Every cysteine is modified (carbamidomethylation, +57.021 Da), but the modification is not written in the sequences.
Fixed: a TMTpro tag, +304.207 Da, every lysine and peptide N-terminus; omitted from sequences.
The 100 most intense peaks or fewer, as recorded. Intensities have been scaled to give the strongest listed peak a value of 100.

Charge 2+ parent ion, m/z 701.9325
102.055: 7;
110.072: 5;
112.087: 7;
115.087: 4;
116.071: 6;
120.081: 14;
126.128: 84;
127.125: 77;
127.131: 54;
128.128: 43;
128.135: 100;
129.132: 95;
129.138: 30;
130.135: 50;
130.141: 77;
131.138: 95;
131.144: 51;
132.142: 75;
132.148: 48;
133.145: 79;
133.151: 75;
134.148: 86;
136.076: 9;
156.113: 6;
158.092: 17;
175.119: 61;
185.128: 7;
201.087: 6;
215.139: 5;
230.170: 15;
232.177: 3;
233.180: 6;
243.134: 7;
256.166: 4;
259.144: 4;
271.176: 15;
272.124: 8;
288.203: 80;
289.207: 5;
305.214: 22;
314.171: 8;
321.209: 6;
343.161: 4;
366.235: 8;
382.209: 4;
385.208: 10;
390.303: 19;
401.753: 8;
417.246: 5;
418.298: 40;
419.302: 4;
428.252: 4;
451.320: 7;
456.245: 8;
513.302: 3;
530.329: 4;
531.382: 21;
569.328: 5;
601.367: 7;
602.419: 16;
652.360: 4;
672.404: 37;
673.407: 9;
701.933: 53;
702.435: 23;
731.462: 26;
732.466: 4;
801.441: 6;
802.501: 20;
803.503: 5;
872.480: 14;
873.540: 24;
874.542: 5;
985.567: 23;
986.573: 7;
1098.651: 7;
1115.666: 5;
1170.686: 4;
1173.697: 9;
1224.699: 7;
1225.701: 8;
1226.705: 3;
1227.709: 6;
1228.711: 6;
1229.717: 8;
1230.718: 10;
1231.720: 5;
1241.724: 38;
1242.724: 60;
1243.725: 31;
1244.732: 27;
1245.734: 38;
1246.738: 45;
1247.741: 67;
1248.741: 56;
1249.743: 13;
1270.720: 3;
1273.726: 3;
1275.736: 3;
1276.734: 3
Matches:
* LLAEAALELR (confidence 99%)
Mods: only the fixed ones | Molecular formula: C57[13C]7H112N14[15N]2O18 | Monoisotopic mass: 1401.8516 Da | Intensity explained: 75% | Observed mass: 1401.850 Da
Explained peaks:
| m/z | ion |
|---|---|
| 102.055 | imm E |
| 112.087 | imm R-NH3 |
| 126.128 | reporter |
| 127.125 | reporter |
| 127.131 | reporter |
| 128.128 | reporter |
| 128.135 | reporter |
| 129.132 | reporter |
| 129.138 | reporter |
| 130.135 | reporter |
| 130.141 | reporter |
| 131.138 | reporter |
| 131.144 | reporter |
| 132.142 | reporter |
| 132.148 | reporter |
| 133.145 | reporter |
| 133.151 | reporter |
| 134.148 | reporter |
| 158.092 | y1-NH3 |
| 175.119 | y1 |
| 185.128 | internal LA |
| 201.087 | internal AE |
| 215.139 | internal LE-CO |
| 243.134 | internal LE |
| 256.166 | internal AAL |
| 271.176 | y2-NH3 |
| 272.124 | internal AEA |
| 288.203 | y2 |
| 289.207 | y2 13C |
| 305.214 | whole tag |
| 314.171 | internal LAE |
| 343.161 | internal AEAA |
| 385.208 | internal LAEA |
| 390.303 | a1 |
| 417.246 | y3 |
| 418.298 | b1 |
| 419.302 | b1 13C |
| 513.302 | y4-NH3 |
| 530.329 | y4 |
| 531.382 | b2 |
| 601.367 | y5 |
| 602.419 | b3 |
| 672.404 | y6 |
| 673.407 | y6 13C |
| 701.933 | prec²⁺ |
| 702.435 | prec²⁺ 13C |
| 731.462 | b4 |
| 732.466 | b4 13C |
| 801.441 | y7 |
| 802.501 | b5 |
| 803.503 | b5 13C |
| 872.480 | y8 |
| 873.540 | b6 |
| 874.542 | b6 13C |
| 985.567 | y9 |
| 986.573 | y9 13C |
| 1115.666 | b8 |

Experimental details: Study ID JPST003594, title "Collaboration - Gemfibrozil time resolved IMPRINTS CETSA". Origin (species): Homo sapiens. Sample details: strain: PC3; fraction: 12. The digestion used trypsin. These are HCD spectra acquired on Q Exactive.